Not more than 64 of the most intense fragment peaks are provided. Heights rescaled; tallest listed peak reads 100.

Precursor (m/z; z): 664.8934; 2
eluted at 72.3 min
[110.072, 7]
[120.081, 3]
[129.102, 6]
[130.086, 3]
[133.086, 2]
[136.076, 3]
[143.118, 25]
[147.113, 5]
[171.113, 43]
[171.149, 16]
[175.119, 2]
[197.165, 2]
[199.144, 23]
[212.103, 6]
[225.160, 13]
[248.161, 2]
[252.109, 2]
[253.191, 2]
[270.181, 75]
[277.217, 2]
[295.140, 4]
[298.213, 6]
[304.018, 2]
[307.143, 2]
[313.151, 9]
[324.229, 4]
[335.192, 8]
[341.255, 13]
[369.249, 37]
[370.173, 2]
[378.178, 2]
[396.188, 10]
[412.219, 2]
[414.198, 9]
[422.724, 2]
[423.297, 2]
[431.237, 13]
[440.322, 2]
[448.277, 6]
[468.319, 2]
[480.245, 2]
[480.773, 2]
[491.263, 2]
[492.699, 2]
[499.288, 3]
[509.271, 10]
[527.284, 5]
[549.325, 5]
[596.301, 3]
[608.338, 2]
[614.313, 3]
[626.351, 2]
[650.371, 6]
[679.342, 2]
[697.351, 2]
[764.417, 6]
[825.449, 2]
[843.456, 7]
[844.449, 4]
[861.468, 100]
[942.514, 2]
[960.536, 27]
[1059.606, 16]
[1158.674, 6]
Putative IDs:
  AVVVVPNTTISTK - 99%
Modifications: none | Monoisotopic mass: 1327.7711 Da | Precursor error: +0.9 ppm | Backbone bonds with an ion: 11 of 12 | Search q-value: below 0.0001 | From protein: Homoserine kinase (thrB, A0AAI8MLB2) | Taxon: Helicobacter cinaedi
Labelled peaks: y1 = 147.113; y2 = 248.161; y3 = 335.192; y4 = 448.277; y5 = 549.325; y6 = 650.371; y7 = 764.417; y8 = 861.468; y8++ = 431.237; y9 = 960.536; y9++ = 480.773; y10 = 1059.606; y11 = 1158.674; b2 = 171.113; b3 = 270.181; b4 = 369.249; b5 = 468.319; y1-H2O = 129.102; y1-NH3 = 130.086; y8-H2O = 843.456; y8-NH3 = 844.449; y8-NH3++ = 422.724; a2 = 143.118; a4 = 341.255; a5 = 440.322; int. VV-CO = 171.149; int. VV = 199.144; int. PN = 212.103; int. PNT-H2O = 295.140; int. VVV = 298.213; int. PNT = 313.151; int. VPNT = 412.219; int. PNTT = 414.198; int. PNTTI = 527.284; int. PNTTIS = 614.313

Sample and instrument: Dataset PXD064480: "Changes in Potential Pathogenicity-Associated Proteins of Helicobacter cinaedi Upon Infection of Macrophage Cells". In terms of species, the sample is from Helicobacter cinaedi CCUG 18818 = ATCC BAA-847. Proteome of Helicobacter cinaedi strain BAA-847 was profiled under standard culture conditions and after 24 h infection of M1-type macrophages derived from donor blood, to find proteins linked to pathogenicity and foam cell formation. Sample details: strain: ATCC BAA-847. Proteins were proteolysed with trypsin. For these measurements the instrument was Q Exactive HF.